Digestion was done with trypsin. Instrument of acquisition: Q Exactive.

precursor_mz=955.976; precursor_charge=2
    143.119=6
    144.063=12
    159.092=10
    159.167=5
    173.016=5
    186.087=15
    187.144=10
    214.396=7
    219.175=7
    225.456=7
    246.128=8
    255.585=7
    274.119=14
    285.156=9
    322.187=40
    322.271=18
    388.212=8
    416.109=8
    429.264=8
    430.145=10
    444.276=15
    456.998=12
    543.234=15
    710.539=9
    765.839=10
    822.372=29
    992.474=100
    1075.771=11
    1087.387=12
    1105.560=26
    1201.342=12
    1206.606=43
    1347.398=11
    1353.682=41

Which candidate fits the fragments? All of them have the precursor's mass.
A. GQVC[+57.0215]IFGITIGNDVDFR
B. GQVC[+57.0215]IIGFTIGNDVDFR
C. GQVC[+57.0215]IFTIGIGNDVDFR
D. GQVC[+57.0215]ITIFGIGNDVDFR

C

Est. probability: 0.99
Peak annotations:
992.474 → y9
1206.606 → y11
1353.682 → y12
322.187 → y2
822.372 → y7
1105.560 → y10
186.087 → b2
274.119 → int(C[+57.0215]I)
285.156 → b3
246.128 → int(C[+57.0215]I-CO)